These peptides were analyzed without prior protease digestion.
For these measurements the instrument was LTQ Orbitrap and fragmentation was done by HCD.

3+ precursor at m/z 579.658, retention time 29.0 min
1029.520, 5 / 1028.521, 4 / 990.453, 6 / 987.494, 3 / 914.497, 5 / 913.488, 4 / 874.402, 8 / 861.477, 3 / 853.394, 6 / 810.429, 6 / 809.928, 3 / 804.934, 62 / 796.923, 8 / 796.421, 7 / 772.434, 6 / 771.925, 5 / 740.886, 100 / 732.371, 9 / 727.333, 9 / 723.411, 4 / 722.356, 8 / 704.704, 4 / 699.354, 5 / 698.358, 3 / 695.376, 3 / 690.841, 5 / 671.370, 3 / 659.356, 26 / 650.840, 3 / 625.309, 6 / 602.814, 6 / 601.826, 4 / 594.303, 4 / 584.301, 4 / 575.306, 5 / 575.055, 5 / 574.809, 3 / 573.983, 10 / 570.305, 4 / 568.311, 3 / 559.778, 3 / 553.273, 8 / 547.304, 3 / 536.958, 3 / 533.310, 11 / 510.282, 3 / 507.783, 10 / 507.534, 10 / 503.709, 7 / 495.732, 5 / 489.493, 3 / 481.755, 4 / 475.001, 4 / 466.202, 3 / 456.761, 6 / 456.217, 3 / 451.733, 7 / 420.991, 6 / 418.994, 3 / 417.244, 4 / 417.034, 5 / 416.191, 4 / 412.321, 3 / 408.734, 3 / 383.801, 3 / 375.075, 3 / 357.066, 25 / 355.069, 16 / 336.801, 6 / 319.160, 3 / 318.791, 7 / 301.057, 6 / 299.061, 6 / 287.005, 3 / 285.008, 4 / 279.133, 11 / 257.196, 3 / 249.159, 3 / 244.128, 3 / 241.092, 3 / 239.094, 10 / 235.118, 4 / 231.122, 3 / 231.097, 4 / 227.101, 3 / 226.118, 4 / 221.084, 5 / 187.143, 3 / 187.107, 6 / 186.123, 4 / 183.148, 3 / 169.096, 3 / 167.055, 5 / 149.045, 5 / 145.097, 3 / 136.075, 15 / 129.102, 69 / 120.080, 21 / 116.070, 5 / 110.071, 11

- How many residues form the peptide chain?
  A total of 13 residues.

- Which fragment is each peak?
  y2 +PY = 279.133; y3 +H = 416.191; y7 2+ = 456.761; y9 2+ +YE = 602.814; y10 2+ +L = 659.356; y11 2+ +Y = 740.886; y12 2+ +K = 804.934; y12 3+ = 536.958; b2 +KK = 257.196; b2 2+ = 129.102; y9-NH3 2+ = 594.303; y10-NH3 2+ = 650.840; y11-NH3 2+ = 732.371; y12-NH3 2+ = 796.421; parent-NH3 3+ = 573.983; internal HP = 235.118; internal KYLY = 568.311; Imm-H = 110.071; Imm-Y = 136.075; y12-NH3 2+ isotope = 796.923

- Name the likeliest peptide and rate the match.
  KKYLYEIARRHPY [99%]